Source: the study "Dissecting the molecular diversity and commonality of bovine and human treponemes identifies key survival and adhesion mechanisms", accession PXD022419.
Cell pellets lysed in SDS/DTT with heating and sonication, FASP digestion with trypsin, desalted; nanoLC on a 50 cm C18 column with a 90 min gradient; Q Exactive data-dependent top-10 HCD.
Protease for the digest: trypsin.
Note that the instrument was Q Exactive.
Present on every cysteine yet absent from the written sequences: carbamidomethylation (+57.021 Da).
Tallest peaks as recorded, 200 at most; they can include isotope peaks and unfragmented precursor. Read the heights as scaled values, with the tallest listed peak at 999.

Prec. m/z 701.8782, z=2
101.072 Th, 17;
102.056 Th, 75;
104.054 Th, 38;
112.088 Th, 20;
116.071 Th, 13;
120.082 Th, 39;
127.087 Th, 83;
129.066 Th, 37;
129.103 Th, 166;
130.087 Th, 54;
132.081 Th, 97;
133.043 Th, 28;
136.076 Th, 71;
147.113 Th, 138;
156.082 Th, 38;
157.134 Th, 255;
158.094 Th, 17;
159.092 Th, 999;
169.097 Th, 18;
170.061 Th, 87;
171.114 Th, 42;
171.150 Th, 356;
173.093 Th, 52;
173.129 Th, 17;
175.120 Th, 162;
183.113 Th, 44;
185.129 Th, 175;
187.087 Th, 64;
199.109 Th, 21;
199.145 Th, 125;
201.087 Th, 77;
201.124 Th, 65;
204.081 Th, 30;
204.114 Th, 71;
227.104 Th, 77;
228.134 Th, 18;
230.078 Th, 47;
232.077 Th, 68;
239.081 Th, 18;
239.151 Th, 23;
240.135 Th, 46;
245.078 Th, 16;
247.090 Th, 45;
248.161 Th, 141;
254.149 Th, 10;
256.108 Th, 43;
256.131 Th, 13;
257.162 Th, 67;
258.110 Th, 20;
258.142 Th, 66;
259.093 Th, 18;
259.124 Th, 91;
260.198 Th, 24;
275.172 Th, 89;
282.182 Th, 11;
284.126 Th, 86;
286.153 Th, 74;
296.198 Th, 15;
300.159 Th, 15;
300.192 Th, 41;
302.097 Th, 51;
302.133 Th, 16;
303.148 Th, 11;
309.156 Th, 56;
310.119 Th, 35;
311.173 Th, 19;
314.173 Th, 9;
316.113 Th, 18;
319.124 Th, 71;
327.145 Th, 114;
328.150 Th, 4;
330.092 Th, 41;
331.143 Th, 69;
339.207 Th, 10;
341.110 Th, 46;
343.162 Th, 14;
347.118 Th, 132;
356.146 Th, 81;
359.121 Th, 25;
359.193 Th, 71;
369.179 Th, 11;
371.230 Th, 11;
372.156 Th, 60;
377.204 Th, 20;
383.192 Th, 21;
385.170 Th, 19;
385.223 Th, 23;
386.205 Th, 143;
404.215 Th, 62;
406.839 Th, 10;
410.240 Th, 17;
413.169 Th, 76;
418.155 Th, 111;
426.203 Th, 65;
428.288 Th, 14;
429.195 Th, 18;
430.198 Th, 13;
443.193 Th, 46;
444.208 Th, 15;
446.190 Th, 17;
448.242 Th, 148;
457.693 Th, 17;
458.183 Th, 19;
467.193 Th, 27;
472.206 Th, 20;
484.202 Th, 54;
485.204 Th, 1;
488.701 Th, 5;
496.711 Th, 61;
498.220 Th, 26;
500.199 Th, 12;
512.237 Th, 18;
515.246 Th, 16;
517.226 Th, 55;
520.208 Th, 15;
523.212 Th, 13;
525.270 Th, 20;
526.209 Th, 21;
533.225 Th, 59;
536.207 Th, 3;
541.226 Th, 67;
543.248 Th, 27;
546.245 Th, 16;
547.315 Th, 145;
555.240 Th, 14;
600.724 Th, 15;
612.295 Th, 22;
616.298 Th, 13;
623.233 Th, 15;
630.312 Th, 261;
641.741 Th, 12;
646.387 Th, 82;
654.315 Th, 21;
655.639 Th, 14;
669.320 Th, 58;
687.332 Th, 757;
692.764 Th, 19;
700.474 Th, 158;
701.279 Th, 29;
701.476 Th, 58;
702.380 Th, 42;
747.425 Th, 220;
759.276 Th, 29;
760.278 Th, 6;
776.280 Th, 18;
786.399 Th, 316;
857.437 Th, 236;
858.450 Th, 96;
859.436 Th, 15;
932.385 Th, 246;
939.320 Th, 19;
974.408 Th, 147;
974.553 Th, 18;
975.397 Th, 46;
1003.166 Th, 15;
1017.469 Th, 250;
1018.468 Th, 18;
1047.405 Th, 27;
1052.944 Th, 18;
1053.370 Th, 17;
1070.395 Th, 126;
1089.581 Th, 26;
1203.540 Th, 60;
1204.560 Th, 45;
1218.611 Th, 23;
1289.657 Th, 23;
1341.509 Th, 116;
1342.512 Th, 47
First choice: LAEDNLTVVAETK
Estimated confidence: very high
Alternatives: n/a
Modified residues: none | Calculated mass: 1401.7351 Da | Protein match: RNA-binding protein KhpB N-terminal domain-containing protein (HMPREF9195_00322, A0AA87TH49) | Residues: 333-345 | Neutral mass: 1401.742 Da | Order not shown by the fragments: none
Interpreted peaks:
| m/z | ion |
|---|---|
| 102.056 | imm. E |
| 129.103 | y1-H2O |
| 130.087 | y1-NH3 |
| 147.113 | y1 |
| 157.134 | a2 |
| 185.129 | b2 |
| 248.161 | y2 |
| 314.173 | b3 |
| 359.193 | y3-H2O |
| 377.204 | y3 |
| 429.195 | b4 |
| 448.242 | y4 |
| 515.246 | a5 |
| 526.209 | b5-NH3 |
| 543.248 | b5 |
| 547.315 | y5 |
| 646.387 | y6 |
| 747.425 | y7 |
| 974.553 | y9 |
| 1089.581 | y10 |
| 1218.611 | y11 |
| 1289.657 | y12 |